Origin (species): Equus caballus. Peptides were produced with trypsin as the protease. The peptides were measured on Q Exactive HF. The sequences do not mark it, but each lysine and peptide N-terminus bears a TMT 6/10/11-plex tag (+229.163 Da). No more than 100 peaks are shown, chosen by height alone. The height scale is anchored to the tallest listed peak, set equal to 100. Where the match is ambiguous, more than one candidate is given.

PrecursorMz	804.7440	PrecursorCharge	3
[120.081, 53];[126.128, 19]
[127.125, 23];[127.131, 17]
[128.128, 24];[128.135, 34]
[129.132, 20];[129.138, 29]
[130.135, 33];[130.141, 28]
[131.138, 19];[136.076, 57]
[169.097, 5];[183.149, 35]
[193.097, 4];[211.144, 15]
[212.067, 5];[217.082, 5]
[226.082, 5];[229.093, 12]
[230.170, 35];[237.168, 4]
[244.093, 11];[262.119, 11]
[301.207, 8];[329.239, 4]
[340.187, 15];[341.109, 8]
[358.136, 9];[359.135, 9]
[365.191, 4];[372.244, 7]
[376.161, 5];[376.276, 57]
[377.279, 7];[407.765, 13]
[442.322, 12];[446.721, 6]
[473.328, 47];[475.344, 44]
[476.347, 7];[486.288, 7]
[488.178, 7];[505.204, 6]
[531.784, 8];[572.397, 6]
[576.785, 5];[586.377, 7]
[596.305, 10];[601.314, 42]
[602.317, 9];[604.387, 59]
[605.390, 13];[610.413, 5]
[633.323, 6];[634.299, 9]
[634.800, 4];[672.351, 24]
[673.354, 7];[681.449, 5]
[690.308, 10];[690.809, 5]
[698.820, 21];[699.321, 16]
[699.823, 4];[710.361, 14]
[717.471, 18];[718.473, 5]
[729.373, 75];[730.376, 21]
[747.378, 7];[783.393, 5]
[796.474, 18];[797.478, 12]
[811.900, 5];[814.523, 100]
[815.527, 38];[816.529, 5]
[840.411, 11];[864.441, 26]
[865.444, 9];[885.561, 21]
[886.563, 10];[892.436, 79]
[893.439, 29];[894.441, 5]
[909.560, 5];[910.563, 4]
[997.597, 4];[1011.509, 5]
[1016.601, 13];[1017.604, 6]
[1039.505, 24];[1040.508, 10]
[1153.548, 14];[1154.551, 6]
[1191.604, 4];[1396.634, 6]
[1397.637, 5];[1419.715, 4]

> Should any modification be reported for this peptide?
No, none.

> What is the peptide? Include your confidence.
* AANDAGYFNNEMAPIEVK, high

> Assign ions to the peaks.
376.28 y1, 475.34 y2, 604.39 y3, 717.47 y4, 814.52 y5, 407.77 y5 2+, 885.56 y6, 1016.60 y7, 301.21 b1, 372.24 b2, 486.29 b3, 601.31 b4, 672.35 b5, 729.37 b6, 892.44 b7, 1039.51 b8, 1153.55 b9, 1396.63 b11, 586.38 y3-H2O, 864.44 a7, 1011.51 a8, 169.10 internal AP, 183.15 internal PI-CO, 211.14 internal PI, 226.08 internal NE-H2O, 229.09 internal NN, 244.09 internal NE, 262.12 internal FN, 340.19 internal PIE, 358.14 internal NNE, 376.16 internal FNN, 505.20 internal FNNE, 120.08 immonium F, 136.08 immonium Y, 230.17 tag ion, 126.13 tag reporter, 127.13 tag reporter, 127.13 tag reporter, 128.13 tag reporter, 128.14 tag reporter, 129.13 tag reporter, 129.14 tag reporter, 130.14 tag reporter, 130.14 tag reporter, 131.14 tag reporter, 377.28 y1 iso1, 476.35 y2 iso1, 602.32 b4 iso1, 605.39 y3 iso1, 673.35 b5 iso1, 718.47 y4 iso1, 730.38 b6 iso1, 815.53 y5 iso1, 816.53 y5 iso2, 865.44 a7 iso1, 886.56 y6 iso1, 893.44 b7 iso1, 894.44 b7 iso2, 1017.60 y7 iso1, 1040.51 b8 iso1, 1154.55 b9 iso1, 1397.64 b11 iso1